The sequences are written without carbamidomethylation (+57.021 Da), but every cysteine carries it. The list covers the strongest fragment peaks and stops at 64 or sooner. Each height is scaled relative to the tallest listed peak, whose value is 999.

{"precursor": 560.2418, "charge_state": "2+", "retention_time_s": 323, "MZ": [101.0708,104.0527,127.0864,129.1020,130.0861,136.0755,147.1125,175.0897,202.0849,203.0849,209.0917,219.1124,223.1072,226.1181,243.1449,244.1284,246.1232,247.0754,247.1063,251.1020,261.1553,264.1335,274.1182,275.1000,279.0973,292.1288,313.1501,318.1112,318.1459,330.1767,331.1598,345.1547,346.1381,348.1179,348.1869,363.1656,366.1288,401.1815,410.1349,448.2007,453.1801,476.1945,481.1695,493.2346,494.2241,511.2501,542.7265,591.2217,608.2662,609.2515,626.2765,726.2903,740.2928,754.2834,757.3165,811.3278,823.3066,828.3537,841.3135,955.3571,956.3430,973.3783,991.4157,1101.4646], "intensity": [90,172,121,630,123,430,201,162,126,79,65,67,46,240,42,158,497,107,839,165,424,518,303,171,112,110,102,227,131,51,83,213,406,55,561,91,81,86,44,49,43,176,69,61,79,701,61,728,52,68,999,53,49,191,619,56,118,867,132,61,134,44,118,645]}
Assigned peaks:
101.0708 → a1
104.0527 → immonium M
129.1020 → y1-H2O
130.0861 → y1-NH3
136.0755 → immonium Y
147.1125 → y1
175.0897 → int. AM-CO
203.0849 → int. AM
223.1072 → int. YS-CO
243.1449 → y2-H2O
244.1284 → y2-NH3
247.0754 → int. MD
251.1020 → int. YS
261.1553 → y2
264.1335 → a2
274.1182 → b2-H2O
275.1000 → b2-NH3
279.0973 → int. DY
292.1288 → b2
318.1112 → int. AMD
330.1767 → y3-H2O
331.1598 → y3-NH3
345.1547 → b3-H2O
346.1381 → b3-NH3
348.1179 → int. DYS-H2O
348.1869 → y3
363.1656 → b3
366.1288 → int. DYS
410.1349 → int. MDY
476.1945 → b4-H2O
493.2346 → y4-H2O
494.2241 → y4-NH3
511.2501 → y4
591.2217 → b5-H2O
608.2662 → y5-H2O
609.2515 → y5-NH3
626.2765 → y5
740.2928 → y6-NH3
754.2834 → b6-H2O
757.3165 → y6
811.3278 → y7-NH3
828.3537 → y7
841.3135 → b7-H2O
955.3571 → b8-H2O
956.3430 → b8-NH3
973.3783 → b8
991.4157 → y8
Leading candidate: QYAMDYSNK
P(correct): 99%
Alternatives: -
Mods: none
Molecular formula: C48H70N12O17S
Precursor error: -1.1 ppm
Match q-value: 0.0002
Order taken from the database: none

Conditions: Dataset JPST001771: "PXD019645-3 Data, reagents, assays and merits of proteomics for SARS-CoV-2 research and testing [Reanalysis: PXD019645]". Sample conditions: material: cells. Protease: trypsin. The data come from Orbitrap Fusion Lumos.